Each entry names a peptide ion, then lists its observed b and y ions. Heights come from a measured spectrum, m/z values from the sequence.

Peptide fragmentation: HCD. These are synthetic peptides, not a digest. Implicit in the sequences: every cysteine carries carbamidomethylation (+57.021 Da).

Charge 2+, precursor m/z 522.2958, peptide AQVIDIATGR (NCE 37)
175.119 60 y1
200.103 999 b2
232.140 30 y2
299.171 190 b3
333.188 60 y3
404.225 160 y4
517.309 509 y5
632.336 440 y6
745.420 490 y7
844.489 490 y8

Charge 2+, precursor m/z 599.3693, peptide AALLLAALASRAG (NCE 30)
143.081 60 b2
147.076 40 y2
256.166 719 b3
303.178 80 y3
369.250 659 b4
390.210 260 y4
461.247 450 y5
482.334 230 b5
553.371 140 b6
574.331 360 y6
624.408 150 b7
645.368 609 y7
716.405 999 y8
737.492 70 b8
829.489 629 y9
942.573 210 y10
1051.662 60 b11
1055.657 50 y11

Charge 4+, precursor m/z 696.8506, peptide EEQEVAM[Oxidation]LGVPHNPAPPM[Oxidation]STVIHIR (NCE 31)
175.119 90 y1
213.135 10 y3++
259.092 60 b2
288.203 40 y2
369.735 10 y6++
387.151 40 b3
425.262 90 y3
486.768 20 y8++
516.194 60 b4
529.280 40 y14+++
535.295 120 y9++
538.346 160 y4
561.631 50 y15+++
583.821 999 y10++
615.262 30 b5
619.340 30 y11++
637.414 100 y5
667.866 50 y12++
724.047 10 y20+++
724.888 40 y13++
793.417 20 y14++
825.494 180 y7
841.943 140 y15++
891.478 20 y16++
919.988 60 y17++
972.530 40 y8
976.530 80 y18++
1069.582 150 y9
1085.567 20 y20++
1166.635 180 y10
1334.725 50 y12

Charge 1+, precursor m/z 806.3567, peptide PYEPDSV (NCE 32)
205.118 90 y2
261.123 629 b2
320.145 80 y3
390.166 589 b3
417.198 999 y4
487.219 30 b4
546.241 70 y5
602.246 70 b5
689.278 40 b6

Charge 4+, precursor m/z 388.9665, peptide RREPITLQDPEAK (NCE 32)
147.113 250 y1
218.150 460 y2
221.630 60 b3++
222.626 260 y4++
251.817 20 b6+++
270.156 50 b4++
313.210 200 b2
326.698 230 b5++
347.193 110 y3
377.222 999 b6++
433.764 490 b7++
444.245 789 y4
497.793 240 b8++
555.307 190 b9++
556.303 30 y10++
559.272 90 y5
652.389 20 b5
687.331 20 y6
753.437 20 b6
866.521 10 b7

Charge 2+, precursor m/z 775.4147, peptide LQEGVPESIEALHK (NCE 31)
147.113 20 y1
242.150 360 b2
284.172 100 y2
371.193 60 b3
397.256 50 y3
399.229 60 y7++
428.214 100 b4
468.293 80 y4
512.277 90 y9++
527.282 70 b5
597.336 50 y5
710.420 20 y6
797.452 60 y7
926.494 30 y8
1023.547 999 y9
1122.615 20 y10
1179.637 90 y11
1308.679 150 y12

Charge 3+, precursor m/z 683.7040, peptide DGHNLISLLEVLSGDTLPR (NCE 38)
175.119 130 y1
272.172 310 y2
310.115 80 b3
369.182 40 b7++
385.256 100 y3
424.158 230 b4
425.725 80 b8++
482.267 60 b9++
486.303 699 y4
537.242 440 b5
546.788 30 b10++
601.330 90 y5
650.326 400 b6
658.352 519 y6
737.358 280 b7
745.384 999 y7
850.442 390 b8
858.468 569 y8
957.536 160 y9
963.526 190 b9
1086.579 100 y10
1092.568 240 b10
1191.637 40 b11

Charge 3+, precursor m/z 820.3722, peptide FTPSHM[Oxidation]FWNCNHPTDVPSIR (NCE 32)
175.119 160 y1
249.123 90 b2
288.203 80 y2
442.745 130 y8++
472.288 220 y4
511.275 40 y9++
568.296 20 y10++
570.267 20 b5
571.356 480 y5
648.312 40 y11++
686.383 80 y6
705.333 210 y12++
787.431 90 y7
798.373 130 y13++
871.907 190 y14++
884.484 999 y8
945.425 200 y15++
1013.954 80 y16++
1021.543 70 y9
1105.997 120 y18++

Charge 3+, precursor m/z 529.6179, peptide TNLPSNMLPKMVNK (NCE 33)
147.113 120 y1
216.098 999 b2
261.156 140 y2
329.182 80 b3
358.710 40 y6++
360.224 50 y3
415.252 10 y7++
491.265 60 y4
537.794 60 y9++
581.310 150 y10++
619.360 30 y5
627.310 10 b6
629.836 599 y11++
686.378 110 y12++
716.412 490 y6
758.350 20 b7
829.496 110 y7
960.537 60 y8
1074.580 40 y9
1161.612 70 y10
1258.665 20 y11

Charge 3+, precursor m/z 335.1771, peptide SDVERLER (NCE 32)
175.119 350 y1
203.066 70 b2
287.177 270 y4++
304.162 70 y2
351.698 300 y5++
401.233 999 y6++
417.246 170 y3
458.746 609 y7++

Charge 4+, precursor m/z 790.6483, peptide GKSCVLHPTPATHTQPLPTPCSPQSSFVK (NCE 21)
568.774 999 y10++
609.317 999 b17+++
667.824 500 y12++
675.351 500 b19+++
792.425 250 y7
808.404 250 b15++
913.473 500 b17++
1012.523 500 b19++
1136.541 500 y10
1334.641 250 y12